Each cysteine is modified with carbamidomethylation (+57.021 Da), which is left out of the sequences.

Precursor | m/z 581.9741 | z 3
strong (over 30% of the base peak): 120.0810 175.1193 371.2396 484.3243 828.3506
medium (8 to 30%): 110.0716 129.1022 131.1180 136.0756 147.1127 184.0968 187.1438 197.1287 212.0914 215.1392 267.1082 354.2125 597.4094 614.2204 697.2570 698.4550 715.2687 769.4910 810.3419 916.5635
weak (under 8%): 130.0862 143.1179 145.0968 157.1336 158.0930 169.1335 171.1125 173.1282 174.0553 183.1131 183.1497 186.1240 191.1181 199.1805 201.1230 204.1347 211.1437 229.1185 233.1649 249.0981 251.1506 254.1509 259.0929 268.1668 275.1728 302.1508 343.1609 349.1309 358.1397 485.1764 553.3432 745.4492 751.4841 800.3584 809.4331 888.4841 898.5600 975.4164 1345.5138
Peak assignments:
m/z 175.1193: y1
m/z 371.2396: y3
m/z 186.1240: y3++
m/z 484.3243: y4
m/z 597.4094: y5
m/z 698.4550: y6
m/z 769.4910: y7
m/z 916.5635: y8
m/z 267.1082: b2
m/z 485.1764: b3
m/z 614.2204: b4
m/z 715.2687: b5
m/z 358.1397: b5++
m/z 828.3506: b6
m/z 975.4164: b7
m/z 158.0930: y1-NH3
m/z 354.2125: y3-NH3
m/z 751.4841: y7-H2O
m/z 898.5600: y8-H2O
m/z 249.0981: b2-H2O
m/z 697.2570: b5-H2O
m/z 349.1309: b5-H2O++
m/z 810.3419: b6-H2O
m/z 800.3584: a6
m/z 169.1335: internal-PV-CO
m/z 183.1497: internal-LP-CO
m/z 187.1438: internal-TL-CO
m/z 197.1287: internal-PV
m/z 211.1437: internal-LP
m/z 215.1392: internal-TL
m/z 110.0716: imm H
m/z 120.0810: imm F
Call: HEW[+31.9898]ETLFATILPVR [probable, 90%]
Mods: dioxidation on W3
Formula: C81H122N20O23
Monoisotopic mass: 1742.8992 Da
Precursor mass error: +0.7 ppm
Share of listed intensity explained: 75%
Bond coverage: 11 of 13
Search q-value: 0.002
Order not shown by the fragments: H1-E2, P12-V13

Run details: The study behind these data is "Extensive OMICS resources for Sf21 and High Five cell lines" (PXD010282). Species listed for the study: Spodoptera frugiperda and Trichoplusia ni. The sample: strain: Sf21; material: cells; extract: tryptic peptides, high pH reversed-phase prefractionated; method: MaxQuant Andromeda peak list, HCD FTMS. Enzymatic digestion was performed using trypsin. Processing: isotope clusters collapsed and converted to charge 1; other peaks left as measured.